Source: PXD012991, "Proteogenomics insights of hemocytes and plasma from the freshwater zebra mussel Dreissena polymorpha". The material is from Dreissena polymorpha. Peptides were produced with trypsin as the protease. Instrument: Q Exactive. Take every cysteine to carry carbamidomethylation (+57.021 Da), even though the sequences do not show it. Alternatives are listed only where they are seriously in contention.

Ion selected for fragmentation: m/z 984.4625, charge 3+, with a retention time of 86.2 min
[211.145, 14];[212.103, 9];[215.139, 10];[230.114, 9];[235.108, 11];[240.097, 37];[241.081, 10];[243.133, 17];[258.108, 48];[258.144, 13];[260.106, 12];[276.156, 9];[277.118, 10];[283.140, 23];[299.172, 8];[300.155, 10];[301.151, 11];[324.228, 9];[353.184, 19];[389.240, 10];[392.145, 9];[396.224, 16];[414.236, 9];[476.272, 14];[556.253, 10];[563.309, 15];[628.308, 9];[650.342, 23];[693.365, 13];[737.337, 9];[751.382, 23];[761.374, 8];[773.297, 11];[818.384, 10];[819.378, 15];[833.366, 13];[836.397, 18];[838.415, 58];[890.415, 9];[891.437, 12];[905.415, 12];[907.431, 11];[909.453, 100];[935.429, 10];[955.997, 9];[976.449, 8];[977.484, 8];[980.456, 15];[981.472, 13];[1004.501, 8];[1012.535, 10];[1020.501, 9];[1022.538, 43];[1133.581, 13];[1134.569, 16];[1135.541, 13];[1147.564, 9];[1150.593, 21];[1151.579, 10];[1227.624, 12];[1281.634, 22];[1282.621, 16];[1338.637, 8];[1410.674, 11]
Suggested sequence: EK[+43.0058]LCYVALDFDQEM[+15.9949]QIASTSSSLEK, probability 85%; anything else, probability 15%
Mods: carbamylation on K2 and oxidation on M14 | Calculated mass: 2950.3576 Da | Intensity explained: 67% | Protein's organism: Dreissena polymorpha
Fragment annotation: 215.139 int. LE-CO; 230.114 int. QE-CO; 240.097 int. QE-H2O; 243.133 int. LE; 258.108 int. QE; 258.144 y2-H2O; 276.156 y2; 283.140 b2-H2O; 300.155 int. ALD; 301.151 b2; 389.240 y3; 396.224 b3-H2O; 414.236 b3; 476.272 y4; 556.253 b4-H2O; 563.309 y5; 650.342 y6; 737.337 b5; 751.382 y7; 818.384 b6-H2O; 819.378 b6-NH3; 836.397 b6; 838.415 y8; 890.415 b7-NH3; 891.437 y9-H2O; 907.431 b7; 909.453 y9; 1020.501 b8; 1022.538 y10; 1133.581 y11-NH3; 1135.541 b9; 1150.593 y11; 1282.621 b10; 1338.637 b23 2+